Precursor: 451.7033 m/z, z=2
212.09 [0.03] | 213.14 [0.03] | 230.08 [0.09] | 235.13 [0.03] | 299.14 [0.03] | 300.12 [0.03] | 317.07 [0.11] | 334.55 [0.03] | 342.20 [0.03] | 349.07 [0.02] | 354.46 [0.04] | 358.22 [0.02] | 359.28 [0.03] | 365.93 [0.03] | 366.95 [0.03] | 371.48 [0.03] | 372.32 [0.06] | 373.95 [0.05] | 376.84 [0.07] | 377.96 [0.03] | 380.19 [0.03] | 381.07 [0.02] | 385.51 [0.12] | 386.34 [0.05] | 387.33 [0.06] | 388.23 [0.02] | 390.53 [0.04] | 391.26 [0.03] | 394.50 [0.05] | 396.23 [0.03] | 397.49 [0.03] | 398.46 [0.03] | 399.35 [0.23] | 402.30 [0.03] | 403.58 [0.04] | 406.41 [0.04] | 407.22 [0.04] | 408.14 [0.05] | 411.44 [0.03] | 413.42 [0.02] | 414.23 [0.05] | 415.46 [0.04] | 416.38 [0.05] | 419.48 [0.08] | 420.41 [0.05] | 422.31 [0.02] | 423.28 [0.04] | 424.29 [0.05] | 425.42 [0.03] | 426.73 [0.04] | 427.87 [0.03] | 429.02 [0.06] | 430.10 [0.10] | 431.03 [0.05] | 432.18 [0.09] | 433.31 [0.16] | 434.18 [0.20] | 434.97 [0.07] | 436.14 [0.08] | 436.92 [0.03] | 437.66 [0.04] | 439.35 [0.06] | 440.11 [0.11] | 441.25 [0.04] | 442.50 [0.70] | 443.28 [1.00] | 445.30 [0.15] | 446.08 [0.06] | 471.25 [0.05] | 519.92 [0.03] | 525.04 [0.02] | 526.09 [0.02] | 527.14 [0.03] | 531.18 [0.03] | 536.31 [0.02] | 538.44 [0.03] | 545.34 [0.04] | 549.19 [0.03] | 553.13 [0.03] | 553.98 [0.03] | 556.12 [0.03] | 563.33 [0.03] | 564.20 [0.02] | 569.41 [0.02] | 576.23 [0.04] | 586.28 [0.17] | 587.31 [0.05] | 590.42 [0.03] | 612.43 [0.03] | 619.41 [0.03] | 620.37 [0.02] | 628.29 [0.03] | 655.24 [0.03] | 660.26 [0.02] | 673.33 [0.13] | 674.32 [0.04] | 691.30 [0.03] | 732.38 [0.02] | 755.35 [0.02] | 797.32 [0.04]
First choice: FSHVDSPN
Probability: 0.99
Mass error: -1.0 ppm | Explained intensity: 24% | Bonds covered: 5 of 7 | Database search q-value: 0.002 | Neutral mass: 901.392 Da | Peptide ends: one end was not made by the enzyme
Ions assigned: y2 230.08, b2 235.13, y3 317.07, y4 432.18, precursor-H2O++ 442.50, b4 471.25, b5 586.28, b5 isotope 587.31, b6-H2O 655.24, b6 673.33, b6 isotope 674.32, y7 755.35

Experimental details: Experimental condition: run type: standard; material: synthetic tryptic peptide pool. For these measurements the instrument was Orbitrap Fusion ETD and fragmentation was done by CID. Low-resolution MS/MS; allow 0.5 m/z on fragment masses. These are synthetic peptides, not a digest.